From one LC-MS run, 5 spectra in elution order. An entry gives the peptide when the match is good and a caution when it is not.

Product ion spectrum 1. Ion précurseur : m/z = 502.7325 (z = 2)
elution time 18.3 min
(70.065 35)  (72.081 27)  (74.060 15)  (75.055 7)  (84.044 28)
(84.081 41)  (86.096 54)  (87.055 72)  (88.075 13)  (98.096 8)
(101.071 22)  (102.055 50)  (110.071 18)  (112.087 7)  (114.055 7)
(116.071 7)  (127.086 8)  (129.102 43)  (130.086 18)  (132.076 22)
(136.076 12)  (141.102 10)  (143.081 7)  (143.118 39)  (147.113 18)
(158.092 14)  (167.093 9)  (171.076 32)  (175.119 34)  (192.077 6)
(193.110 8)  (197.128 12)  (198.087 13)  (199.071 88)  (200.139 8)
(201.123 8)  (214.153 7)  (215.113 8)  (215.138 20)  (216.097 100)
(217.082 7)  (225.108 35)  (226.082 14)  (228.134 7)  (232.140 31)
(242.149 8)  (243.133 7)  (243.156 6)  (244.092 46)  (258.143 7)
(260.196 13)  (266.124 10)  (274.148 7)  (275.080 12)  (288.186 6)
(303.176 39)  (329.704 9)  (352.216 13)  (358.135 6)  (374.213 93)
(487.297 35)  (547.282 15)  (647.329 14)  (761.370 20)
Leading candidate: [Carbamidomethyl]-GENC[Carbamidomethyl]IAAGR (confidence 70%); or something else (confidence 30%)
Observed mass: 1003.450 Da
Fragment matches:
(70.065 35) [unknown]  (72.081 27) [unknown]  (74.060 15) [unknown]  (75.055 7) [unknown]  (84.044 28) [E-H2O immonium]
(84.081 41) [unknown]  (86.096 54) [L/I immonium]  (87.055 72) [a1+]  (88.075 13) [unknown]  (98.096 8) [unknown]
(101.071 22) [unknown]  (102.055 50) [E immonium]  (110.071 18) [unknown]  (112.087 7) [R-NH3 immonium]  (114.055 7) [unknown]
(116.071 7) [unknown]  (127.086 8) [unknown]  (129.102 43) [unknown]  (130.086 18) [unknown]  (132.076 22) [unknown]
(136.076 12) [unknown]  (141.102 10) [unknown]  (143.081 7) [int. AA]  (143.118 39) [unknown]  (147.113 18) [unknown]
(158.092 14) [y1-NH3+]  (167.093 9) [unknown]  (171.076 32) [unknown]  (175.119 34) [y1+]  (192.077 6) [unknown]
(193.110 8) [unknown]  (197.128 12) [unknown]  (198.087 13) [unknown]  (199.071 88) [unknown]  (200.139 8) [unknown]
(201.123 8) [unknown]  (214.153 7) [unknown]  (215.113 8) [y2-NH3+]  (215.138 20) [unknown]  (216.097 100) [a2+]
(217.082 7) [unknown]  (225.108 35) [unknown]  (226.082 14) [b2-H2O+]  (228.134 7) [unknown]  (232.140 31) [y2+]
(242.149 8) [unknown]  (243.133 7) [unknown]  (243.156 6) [unknown]  (244.092 46) [b2+]  (258.143 7) [unknown]
(260.196 13) [unknown]  (266.124 10) [unknown]  (274.148 7) [unknown]  (275.080 12) [int. NC[Carbamidomethyl]]  (288.186 6) [unknown]
(303.176 39) [y3+]  (329.704 9) [unknown]  (352.216 13) [unknown]  (358.135 6) [b3+]  (374.213 93) [y4+]
(487.297 35) [y5+]  (547.282 15) [unknown]  (647.329 14) [y6+]  (761.370 20) [y7+]

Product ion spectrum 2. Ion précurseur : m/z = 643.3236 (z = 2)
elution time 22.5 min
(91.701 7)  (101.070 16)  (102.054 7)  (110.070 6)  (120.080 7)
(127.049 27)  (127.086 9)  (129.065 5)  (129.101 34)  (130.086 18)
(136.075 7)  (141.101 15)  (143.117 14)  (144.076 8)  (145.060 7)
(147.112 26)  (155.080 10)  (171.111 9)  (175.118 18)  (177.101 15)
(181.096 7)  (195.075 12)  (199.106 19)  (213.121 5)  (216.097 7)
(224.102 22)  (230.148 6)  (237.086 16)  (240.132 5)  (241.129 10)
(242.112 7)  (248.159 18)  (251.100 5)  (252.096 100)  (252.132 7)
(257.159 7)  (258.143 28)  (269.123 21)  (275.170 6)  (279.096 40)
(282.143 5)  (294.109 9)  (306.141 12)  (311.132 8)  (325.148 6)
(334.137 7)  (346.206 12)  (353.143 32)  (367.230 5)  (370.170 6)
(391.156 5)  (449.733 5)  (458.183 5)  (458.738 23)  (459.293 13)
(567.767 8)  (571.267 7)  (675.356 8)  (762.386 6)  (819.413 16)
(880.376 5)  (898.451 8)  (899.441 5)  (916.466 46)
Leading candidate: [Carbamidomethyl]-NPTPGSSELAQK (confidence 65%); or something else (confidence 35%)
Observed mass: 1284.633 Da
Fragment matches:
(91.701 7) [unknown]  (101.070 16) [Q immonium]  (102.054 7) [E immonium]  (110.070 6) [unknown]  (120.080 7) [unknown]
(127.049 27) [int. GS-H2O]  (127.086 9) [int. PG-CO]  (129.065 5) [unknown]  (129.101 34) [y1-H2O+]  (130.086 18) [y1-NH3+]
(136.075 7) [unknown]  (141.101 15) [unknown]  (143.117 14) [unknown]  (144.076 8) [a1+]  (145.060 7) [int. GS]
(147.112 26) [y1+]  (155.080 10) [int. PG]  (171.111 9) [int. PT-CO]  (175.118 18) [unknown]  (177.101 15) [unknown]
(181.096 7) [int. PT-H2O]  (195.075 12) [unknown]  (199.106 19) [int. PT]  (213.121 5) [unknown]  (216.097 7) [unknown]
(224.102 22) [int. PGS-H2O]  (230.148 6) [unknown]  (237.086 16) [unknown]  (240.132 5) [unknown]  (241.129 10) [a2+]
(242.112 7) [int. PGS]  (248.159 18) [unknown]  (251.100 5) [unknown]  (252.096 100) [b2-NH3+]  (252.132 7) [unknown]
(257.159 7) [y2-H2O+]  (258.143 28) [y2-NH3+]  (269.123 21) [b2+]  (275.170 6) [y2+]  (279.096 40) [unknown]
(282.143 5) [unknown]  (294.109 9) [unknown]  (306.141 12) [unknown]  (311.132 8) [unknown]  (325.148 6) [unknown]
(334.137 7) [unknown]  (346.206 12) [y3+]  (353.143 32) [b3-NH3+]  (367.230 5) [unknown]  (370.170 6) [b3+]
(391.156 5) [unknown]  (449.733 5) [y9-H2O++]  (458.183 5) [int. PGSSE]  (458.738 23) [y9++]  (459.293 13) [y4+]
(567.767 8) [unknown]  (571.267 7) [int. PGSSEL]  (675.356 8) [unknown]  (762.386 6) [unknown]  (819.413 16) [y8+]
(880.376 5) [unknown]  (898.451 8) [y9-H2O+]  (899.441 5) [y9-NH3+]  (916.466 46) [y9+]

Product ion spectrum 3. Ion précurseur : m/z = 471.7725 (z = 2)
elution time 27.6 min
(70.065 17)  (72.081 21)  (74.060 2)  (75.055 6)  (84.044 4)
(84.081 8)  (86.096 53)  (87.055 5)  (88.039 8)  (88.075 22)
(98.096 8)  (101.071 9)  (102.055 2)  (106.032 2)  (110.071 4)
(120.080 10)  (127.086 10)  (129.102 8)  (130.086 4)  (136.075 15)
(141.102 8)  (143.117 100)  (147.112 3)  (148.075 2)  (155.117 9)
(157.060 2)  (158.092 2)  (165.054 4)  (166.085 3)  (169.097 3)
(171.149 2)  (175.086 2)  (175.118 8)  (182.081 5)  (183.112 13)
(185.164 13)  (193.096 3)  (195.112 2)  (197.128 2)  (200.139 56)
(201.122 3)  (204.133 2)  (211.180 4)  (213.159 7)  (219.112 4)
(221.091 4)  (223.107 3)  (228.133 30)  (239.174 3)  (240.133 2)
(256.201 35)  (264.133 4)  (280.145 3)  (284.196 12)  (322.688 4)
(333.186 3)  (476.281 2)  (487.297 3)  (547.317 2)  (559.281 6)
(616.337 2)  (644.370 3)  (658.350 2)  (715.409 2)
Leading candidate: [Carbamidomethyl]-LGAPALTSR (confidence 55%); or something else (confidence 45%)
Observed mass: 941.530 Da
Fragment matches:
(70.065 17) [P immonium]  (72.081 21) [unknown]  (74.060 2) [T immonium]  (75.055 6) [unknown]  (84.044 4) [unknown]
(84.081 8) [unknown]  (86.096 53) [L/I immonium]  (87.055 5) [unknown]  (88.039 8) [unknown]  (88.075 22) [unknown]
(98.096 8) [unknown]  (101.071 9) [unknown]  (102.055 2) [unknown]  (106.032 2) [unknown]  (110.071 4) [unknown]
(120.080 10) [unknown]  (127.086 10) [unknown]  (129.102 8) [unknown]  (130.086 4) [unknown]  (136.075 15) [unknown]
(141.102 8) [int. AP-CO]  (143.117 100) [a1+]  (147.112 3) [unknown]  (148.075 2) [unknown]  (155.117 9) [unknown]
(157.060 2) [unknown]  (158.092 2) [y1-NH3+]  (165.054 4) [unknown]  (166.085 3) [unknown]  (169.097 3) [int. AP]
(171.149 2) [unknown]  (175.086 2) [unknown]  (175.118 8) [y1+]  (182.081 5) [unknown]  (183.112 13) [unknown]
(185.164 13) [unknown]  (193.096 3) [unknown]  (195.112 2) [unknown]  (197.128 2) [unknown]  (200.139 56) [a2+]
(201.122 3) [unknown]  (204.133 2) [unknown]  (211.180 4) [unknown]  (213.159 7) [unknown]  (219.112 4) [unknown]
(221.091 4) [unknown]  (223.107 3) [unknown]  (228.133 30) [b2+]  (239.174 3) [unknown]  (240.133 2) [int. APA]
(256.201 35) [unknown]  (264.133 4) [unknown]  (280.145 3) [unknown]  (284.196 12) [unknown]  (322.688 4) [y6++]
(333.186 3) [unknown]  (476.281 2) [y4+]  (487.297 3) [unknown]  (547.317 2) [y5+]  (559.281 6) [unknown]
(616.337 2) [unknown]  (644.370 3) [y6+]  (658.350 2) [unknown]  (715.409 2) [y7+]

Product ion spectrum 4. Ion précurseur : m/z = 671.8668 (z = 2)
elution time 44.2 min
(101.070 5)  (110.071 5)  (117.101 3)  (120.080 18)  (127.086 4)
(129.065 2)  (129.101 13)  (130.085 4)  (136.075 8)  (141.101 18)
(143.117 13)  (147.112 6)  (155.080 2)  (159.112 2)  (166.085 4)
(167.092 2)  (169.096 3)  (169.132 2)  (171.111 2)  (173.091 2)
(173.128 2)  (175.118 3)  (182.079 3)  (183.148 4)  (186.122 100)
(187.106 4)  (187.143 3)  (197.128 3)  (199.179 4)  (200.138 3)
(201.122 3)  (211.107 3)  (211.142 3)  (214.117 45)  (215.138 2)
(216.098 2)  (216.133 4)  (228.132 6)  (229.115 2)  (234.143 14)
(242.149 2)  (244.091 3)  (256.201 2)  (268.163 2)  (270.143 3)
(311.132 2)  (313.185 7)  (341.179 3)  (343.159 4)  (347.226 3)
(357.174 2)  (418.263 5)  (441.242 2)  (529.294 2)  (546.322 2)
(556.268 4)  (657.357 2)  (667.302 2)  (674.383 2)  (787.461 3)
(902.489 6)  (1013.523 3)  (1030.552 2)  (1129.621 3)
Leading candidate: [Carbamidomethyl]-GVVQDLQQAISK (confidence 75%); or something else (confidence 25%)
Observed mass: 1341.719 Da
Fragment matches:
(101.070 5) [Q immonium]  (110.071 5) [unknown]  (117.101 3) [unknown]  (120.080 18) [unknown]  (127.086 4) [unknown]
(129.065 2) [unknown]  (129.101 13) [y1-H2O+]  (130.085 4) [y1-NH3+]  (136.075 8) [unknown]  (141.101 18) [unknown]
(143.117 13) [unknown]  (147.112 6) [y1+]  (155.080 2) [unknown]  (159.112 2) [unknown]  (166.085 4) [unknown]
(167.092 2) [unknown]  (169.096 3) [unknown]  (169.132 2) [unknown]  (171.111 2) [unknown]  (173.091 2) [unknown]
(173.128 2) [int. IS-CO]  (175.118 3) [unknown]  (182.079 3) [unknown]  (183.148 4) [unknown]  (186.122 100) [a2+]
(187.106 4) [unknown]  (187.143 3) [unknown]  (197.128 3) [unknown]  (199.179 4) [unknown]  (200.138 3) [int. VQ-CO]
(201.122 3) [int. IS]  (211.107 3) [unknown]  (211.142 3) [unknown]  (214.117 45) [b2+]  (215.138 2) [unknown]
(216.098 2) [int. QD-CO]  (216.133 4) [y2-H2O+]  (228.132 6) [int. VQ]  (229.115 2) [int. DL]  (234.143 14) [y2+]
(242.149 2) [int. LQ]  (244.091 3) [int. QD]  (256.201 2) [unknown]  (268.163 2) [unknown]  (270.143 3) [unknown]
(311.132 2) [unknown]  (313.185 7) [b3+]  (341.179 3) [unknown]  (343.159 4) [int. VQD]  (347.226 3) [y3+]
(357.174 2) [int. QDL]  (418.263 5) [y4+]  (441.242 2) [b4+]  (529.294 2) [y5-NH3+]  (546.322 2) [y5+]
(556.268 4) [b5+]  (657.357 2) [y6-NH3+]  (667.302 2) [unknown]  (674.383 2) [y6+]  (787.461 3) [y7+]
(902.489 6) [y8+]  (1013.523 3) [y9-NH3+]  (1030.552 2) [y9+]  (1129.621 3) [y10+]

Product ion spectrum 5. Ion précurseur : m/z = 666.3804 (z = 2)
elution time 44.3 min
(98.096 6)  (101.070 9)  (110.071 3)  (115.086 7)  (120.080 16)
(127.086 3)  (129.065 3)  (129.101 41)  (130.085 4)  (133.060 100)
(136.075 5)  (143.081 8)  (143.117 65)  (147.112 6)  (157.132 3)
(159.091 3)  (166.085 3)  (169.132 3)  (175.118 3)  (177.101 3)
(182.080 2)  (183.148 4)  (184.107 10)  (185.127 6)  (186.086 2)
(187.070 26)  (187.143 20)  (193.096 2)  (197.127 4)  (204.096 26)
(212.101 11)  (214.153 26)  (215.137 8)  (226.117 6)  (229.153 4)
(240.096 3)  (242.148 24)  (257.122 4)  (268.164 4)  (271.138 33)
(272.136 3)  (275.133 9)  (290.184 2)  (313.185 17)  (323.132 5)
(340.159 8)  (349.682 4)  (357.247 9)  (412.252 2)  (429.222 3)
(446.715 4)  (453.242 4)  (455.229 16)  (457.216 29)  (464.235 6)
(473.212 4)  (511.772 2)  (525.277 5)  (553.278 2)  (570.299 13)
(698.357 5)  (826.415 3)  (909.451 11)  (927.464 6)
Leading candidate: [Carbamidomethyl]-IAAVLTDSFPLK (confidence 35%); or something else (confidence 65%)
Observed mass: 1330.746 Da
Fragment matches:
(98.096 6) [unknown]  (101.070 9) [unknown]  (110.071 3) [unknown]  (115.086 7) [unknown]  (120.080 16) [F immonium]
(127.086 3) [unknown]  (129.065 3) [unknown]  (129.101 41) [y1-H2O+]  (130.085 4) [y1-NH3+]  (133.060 100) [unknown]
(136.075 5) [unknown]  (143.081 8) [unknown]  (143.117 65) [a1+]  (147.112 6) [y1+]  (157.132 3) [unknown]
(159.091 3) [unknown]  (166.085 3) [unknown]  (169.132 3) [unknown]  (175.118 3) [unknown]  (177.101 3) [unknown]
(182.080 2) [unknown]  (183.148 4) [unknown]  (184.107 10) [unknown]  (185.127 6) [unknown]  (186.086 2) [unknown]
(187.070 26) [unknown]  (187.143 20) [unknown]  (193.096 2) [unknown]  (197.127 4) [unknown]  (204.096 26) [unknown]
(212.101 11) [unknown]  (214.153 26) [a2+]  (215.137 8) [unknown]  (226.117 6) [unknown]  (229.153 4) [unknown]
(240.096 3) [unknown]  (242.148 24) [b2+]  (257.122 4) [unknown]  (268.164 4) [unknown]  (271.138 33) [unknown]
(272.136 3) [unknown]  (275.133 9) [unknown]  (290.184 2) [unknown]  (313.185 17) [b3+]  (323.132 5) [unknown]
(340.159 8) [unknown]  (349.682 4) [unknown]  (357.247 9) [y3+]  (412.252 2) [b4+]  (429.222 3) [unknown]
(446.715 4) [unknown]  (453.242 4) [unknown]  (455.229 16) [unknown]  (457.216 29) [unknown]  (464.235 6) [unknown]
(473.212 4) [unknown]  (511.772 2) [unknown]  (525.277 5) [unknown]  (553.278 2) [unknown]  (570.299 13) [unknown]
(698.357 5) [unknown]  (826.415 3) [unknown]  (909.451 11) [unknown]  (927.464 6) [unknown]

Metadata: Proteins were proteolysed with trypsin. Ion dissociation was performed by HCD.